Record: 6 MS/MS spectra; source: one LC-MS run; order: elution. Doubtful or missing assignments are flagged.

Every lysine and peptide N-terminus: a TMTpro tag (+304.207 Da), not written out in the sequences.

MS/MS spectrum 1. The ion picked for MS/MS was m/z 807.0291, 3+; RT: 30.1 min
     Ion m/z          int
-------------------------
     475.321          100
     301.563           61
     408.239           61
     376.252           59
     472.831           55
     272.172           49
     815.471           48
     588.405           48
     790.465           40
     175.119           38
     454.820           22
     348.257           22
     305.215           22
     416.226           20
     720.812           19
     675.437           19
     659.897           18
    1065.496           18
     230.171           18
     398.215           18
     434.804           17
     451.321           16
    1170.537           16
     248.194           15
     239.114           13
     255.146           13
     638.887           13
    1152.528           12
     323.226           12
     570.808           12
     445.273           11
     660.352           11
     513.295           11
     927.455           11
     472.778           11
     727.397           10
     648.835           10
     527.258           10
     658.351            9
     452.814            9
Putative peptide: RAPADTHSSS[+79.9663]AES[+79.9663]IEGSPR (0.35); alternatively RAPADTHSS[+79.9663]SAES[+79.9663]IEGSPR (0.20); alternatively RAPADTHSSS[+79.9663]AESIEGS[+79.9663]PR (0.15); alternatively RAPADTHSS[+79.9663]SAESIEGS[+79.9663]PR (0.05); alternatively something else (0.25)
Same sequence; the site is what is uncertain.
Measured neutral mass: 2418.065 Da
Peak labels for the leading candidate:
175.119,y1 +R
272.172,y2 +P
416.226,y4 +GS
658.351,y6 +IE
815.471,b5
408.239,b5 2+
570.808,b8 2+ +THS
255.146,y2-NH3
398.215,y4-H2O
527.258,y5-H2O
927.455,y9-H3PO4
648.835,b10-H3PO4 2+
305.215,intact tag

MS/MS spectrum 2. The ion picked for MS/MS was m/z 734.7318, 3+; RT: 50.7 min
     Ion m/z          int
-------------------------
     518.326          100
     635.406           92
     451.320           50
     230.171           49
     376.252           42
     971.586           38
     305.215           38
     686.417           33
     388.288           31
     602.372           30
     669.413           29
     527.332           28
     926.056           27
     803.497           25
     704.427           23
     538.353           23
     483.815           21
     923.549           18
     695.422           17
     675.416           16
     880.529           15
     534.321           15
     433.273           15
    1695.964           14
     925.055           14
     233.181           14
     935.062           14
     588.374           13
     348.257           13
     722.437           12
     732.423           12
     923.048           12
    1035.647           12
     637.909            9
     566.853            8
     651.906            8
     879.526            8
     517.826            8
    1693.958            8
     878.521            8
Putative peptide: AGTKS[+79.9663]PAVS[+79.9663]PSK (0.99)
Calculated monoisotopic mass: 2201.1680 Da; Mass error: +2.5 ppm; Cleavages seen: 7 of 11; Measured neutral mass: 2201.174 Da
Peak labels:
451.320,y1 +K
538.353,y2 +S
635.406,y3 +P
376.252,b1 +A
433.273,b2 +G
534.321,b3 +T
483.815,b4 2+ +K
704.427,y4-H3PO4
803.497,y5-H3PO4
971.586,y7-H3PO4
1035.647,b5-H3PO4
518.326,b5-H3PO4 2+
566.853,b6-H3PO4 2+
602.372,b7-H3PO4 2+
651.906,b8-H3PO4 2+
348.257,a1
305.215,intact tag

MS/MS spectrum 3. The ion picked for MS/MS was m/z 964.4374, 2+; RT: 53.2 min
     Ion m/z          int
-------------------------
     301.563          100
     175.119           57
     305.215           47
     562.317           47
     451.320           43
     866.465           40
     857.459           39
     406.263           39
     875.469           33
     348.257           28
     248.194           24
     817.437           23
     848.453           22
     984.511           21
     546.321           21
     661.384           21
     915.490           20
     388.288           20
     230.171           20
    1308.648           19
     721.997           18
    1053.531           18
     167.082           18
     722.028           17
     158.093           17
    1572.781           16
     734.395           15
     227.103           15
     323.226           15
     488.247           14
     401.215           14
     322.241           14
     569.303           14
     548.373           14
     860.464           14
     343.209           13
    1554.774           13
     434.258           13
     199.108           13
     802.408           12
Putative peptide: TSS[+79.9663]VSS[+79.9663]ISQVSPER (0.60); alternatively TS[+79.9663]SVSS[+79.9663]ISQVSPER (0.20); alternatively TSSVS[+79.9663]S[+79.9663]ISQVSPER (0.15)
Same sequence; the site is what is uncertain.
Measured neutral mass: 1926.860 Da
Peak labels for the leading candidate:
175.119,y1 +R
401.215,y3 +PE
488.247,y4 +S
802.408,y7 +SQV
915.490,y8 +I
406.263,b1 +T
158.093,y1-NH3
569.303,y5-H2O
984.511,y9-H3PO4
562.317,b3-H3PO4
661.384,b4-H3PO4
305.215,intact tag

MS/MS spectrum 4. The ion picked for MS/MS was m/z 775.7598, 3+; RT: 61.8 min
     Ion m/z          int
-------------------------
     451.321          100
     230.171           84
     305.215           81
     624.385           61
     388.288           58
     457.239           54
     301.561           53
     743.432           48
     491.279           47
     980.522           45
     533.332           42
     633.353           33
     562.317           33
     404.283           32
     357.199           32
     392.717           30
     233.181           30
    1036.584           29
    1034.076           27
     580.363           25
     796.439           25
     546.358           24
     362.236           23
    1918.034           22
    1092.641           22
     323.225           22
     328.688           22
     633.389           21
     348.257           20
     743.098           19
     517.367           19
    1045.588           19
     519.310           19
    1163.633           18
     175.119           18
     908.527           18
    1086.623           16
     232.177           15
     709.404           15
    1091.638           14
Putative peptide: GEAAKLS[+79.9663]PSSEEK (0.99)
Calculated monoisotopic mass: 2324.2446 Da; Mass error: +5.6 ppm; Cleavages seen: 10 of 12; Measured neutral mass: 2324.258 Da
Peak labels:
451.321,y1 +K
580.363,y2 +E
709.404,y3 +E
796.439,y4 +S
980.522,y6 +PS
362.236,b1 +G
491.279,b2 +E
562.317,b3 +A
633.353,b4 +A
533.332,b5 2+ +K
624.385,b7-H3PO4 2+
743.098,prec-H3PO4 3+
305.215,intact tag
743.432,prec-H3PO4 3+ iso1

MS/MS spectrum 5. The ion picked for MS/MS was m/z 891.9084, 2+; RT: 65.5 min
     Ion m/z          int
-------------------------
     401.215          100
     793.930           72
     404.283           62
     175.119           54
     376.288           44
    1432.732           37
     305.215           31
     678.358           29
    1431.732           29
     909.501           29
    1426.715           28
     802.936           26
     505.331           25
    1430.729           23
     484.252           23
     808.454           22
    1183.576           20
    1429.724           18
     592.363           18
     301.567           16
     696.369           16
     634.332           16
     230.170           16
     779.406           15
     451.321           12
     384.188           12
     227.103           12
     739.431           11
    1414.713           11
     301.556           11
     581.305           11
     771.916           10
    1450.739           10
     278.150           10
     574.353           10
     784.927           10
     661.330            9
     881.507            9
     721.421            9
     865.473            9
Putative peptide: VTSFS[+79.9663]TPPT[+79.9663]PER (0.90); alternatively VTSFST[+79.9663]PPT[+79.9663]PER (0.05)
Same sequence; the site is what is uncertain.
Calculated monoisotopic mass: 1781.7963 Da; Mass error: +3.3 ppm; Cleavages seen: 6 of 11; Measured neutral mass: 1781.802 Da
Peak labels for the leading candidate:
175.119,y1 +R
401.215,y3 +PE
404.283,b1 +V
505.331,b2 +T
592.363,b3 +S
739.431,b4 +F
384.188,y3-NH3
484.252,y4-H3PO4
581.305,y5-H3PO4
678.358,y6-H3PO4
779.406,y7-H3PO4
574.353,b3-H2O
721.421,b4-H2O
808.454,b5-H3PO4
909.501,b6-H3PO4
1183.576,b8-H2O
376.288,a1
227.103,internal-PE
305.215,intact tag

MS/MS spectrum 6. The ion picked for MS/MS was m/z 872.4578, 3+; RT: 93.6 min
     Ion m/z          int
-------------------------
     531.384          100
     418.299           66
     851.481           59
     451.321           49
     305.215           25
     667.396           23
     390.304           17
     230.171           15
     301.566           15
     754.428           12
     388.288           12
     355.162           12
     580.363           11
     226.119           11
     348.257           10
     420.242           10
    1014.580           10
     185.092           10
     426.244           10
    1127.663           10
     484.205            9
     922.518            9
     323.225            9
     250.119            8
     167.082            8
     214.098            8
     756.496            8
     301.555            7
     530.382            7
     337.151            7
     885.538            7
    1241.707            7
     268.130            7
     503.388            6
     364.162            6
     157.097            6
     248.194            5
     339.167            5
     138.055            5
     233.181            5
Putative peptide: IIPQEELNS[+79.9663]PTSAPSSEK (0.70); alternatively IIPQEELNSPTS[+79.9663]APSSEK (0.15); alternatively IIPQEELNSPT[+79.9663]SAPSSEK (0.10)
Same sequence; the site is what is uncertain.
Measured neutral mass: 2614.352 Da
Peak labels for the leading candidate:
451.321,y1 +K
580.363,y2 +E
667.396,y3 +S
754.428,y4 +S
851.481,y5 +P
426.244,y5 2+
922.518,y6 +A
418.299,b1 +I
531.384,b2 +I
756.496,b4 +PQ
885.538,b5 +E
1014.580,b6 +E
1127.663,b7 +L
1241.707,b8 +N
390.304,a1
503.388,a2
157.097,internal-PS-CO
167.082,internal-PS-H2O
185.092,internal-PS
226.119,internal-PQ
337.151,internal-PQE-H2O
355.162,internal-PQE
484.205,internal-PQEE
305.215,intact tag

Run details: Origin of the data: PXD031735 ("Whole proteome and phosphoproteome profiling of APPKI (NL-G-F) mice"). Taxonomy: Mus musculus. Experimental condition: material: brain. The protease here was trypsin. Run on Q Exactive HF, fragmented with HCD.